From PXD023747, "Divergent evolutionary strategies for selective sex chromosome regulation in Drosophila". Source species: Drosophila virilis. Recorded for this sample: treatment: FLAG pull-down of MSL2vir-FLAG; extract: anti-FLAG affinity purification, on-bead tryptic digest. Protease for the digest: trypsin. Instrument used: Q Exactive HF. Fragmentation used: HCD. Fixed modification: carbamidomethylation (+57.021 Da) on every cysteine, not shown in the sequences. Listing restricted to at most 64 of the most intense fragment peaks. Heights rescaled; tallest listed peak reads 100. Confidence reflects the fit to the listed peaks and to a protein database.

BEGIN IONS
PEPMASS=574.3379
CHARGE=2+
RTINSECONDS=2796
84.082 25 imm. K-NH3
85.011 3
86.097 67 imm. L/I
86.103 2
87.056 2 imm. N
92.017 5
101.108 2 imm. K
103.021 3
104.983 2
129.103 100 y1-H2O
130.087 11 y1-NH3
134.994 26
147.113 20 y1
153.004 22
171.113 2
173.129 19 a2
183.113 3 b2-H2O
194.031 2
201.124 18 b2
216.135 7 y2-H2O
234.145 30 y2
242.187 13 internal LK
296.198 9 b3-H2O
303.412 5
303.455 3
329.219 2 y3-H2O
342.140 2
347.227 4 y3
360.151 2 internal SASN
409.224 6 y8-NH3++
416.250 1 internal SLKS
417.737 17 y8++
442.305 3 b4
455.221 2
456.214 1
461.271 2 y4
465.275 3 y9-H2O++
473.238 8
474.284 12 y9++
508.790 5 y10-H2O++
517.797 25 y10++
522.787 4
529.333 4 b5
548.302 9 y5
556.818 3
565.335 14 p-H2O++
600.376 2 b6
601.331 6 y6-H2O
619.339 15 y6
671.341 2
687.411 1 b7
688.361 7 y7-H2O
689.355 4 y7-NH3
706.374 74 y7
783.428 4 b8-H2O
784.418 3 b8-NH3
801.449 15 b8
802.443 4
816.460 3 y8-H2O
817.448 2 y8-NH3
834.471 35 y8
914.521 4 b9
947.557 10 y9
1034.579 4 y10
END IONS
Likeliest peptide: LSLKSASNLSK
Confidence: confident
Next best: n/a
Monoisotopic mass: 1146.6608 Da
Share of listed intensity explained: 86%
Backbone bonds with an ion: 10 of 10
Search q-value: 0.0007
Order taken from the database: none